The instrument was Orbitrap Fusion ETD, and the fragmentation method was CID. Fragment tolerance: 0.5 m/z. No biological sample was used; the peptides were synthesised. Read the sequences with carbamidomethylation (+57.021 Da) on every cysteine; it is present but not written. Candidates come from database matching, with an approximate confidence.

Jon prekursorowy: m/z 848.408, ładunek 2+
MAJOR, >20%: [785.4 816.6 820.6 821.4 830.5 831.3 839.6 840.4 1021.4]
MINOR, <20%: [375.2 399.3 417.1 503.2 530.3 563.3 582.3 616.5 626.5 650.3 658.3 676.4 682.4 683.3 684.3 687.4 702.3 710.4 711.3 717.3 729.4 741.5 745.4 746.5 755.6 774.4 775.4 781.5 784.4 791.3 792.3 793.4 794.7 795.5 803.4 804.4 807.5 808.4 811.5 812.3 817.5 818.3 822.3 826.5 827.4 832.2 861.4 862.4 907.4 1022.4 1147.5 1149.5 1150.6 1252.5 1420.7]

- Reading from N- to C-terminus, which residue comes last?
  Lysine, written K.

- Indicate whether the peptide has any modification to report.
  Yes; oxidation on M2.

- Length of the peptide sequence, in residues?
  The peptide has 16 residues.

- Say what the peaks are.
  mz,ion
375.2,y3 +LDK
503.2,y5 +GA
616.5,y6 +L
687.4,y7 +A
774.4,y8 +S
861.4,y9 +S
1021.4,y10 +C
1149.5,y11 +Q
1420.7,y14 +TGL
784.4,y15++ +M[Oxidation]
417.1,b4-NH3
530.3,b5-NH3
658.3,b6-NH3
818.3,b7-NH3
839.6,precursor-H2O++
1022.4,y10 13C
1150.6,y11 13C

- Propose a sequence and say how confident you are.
  QM[Oxidation]TGLQCSSALGALDK
Reliability: firm, 99%
Other possibilities: -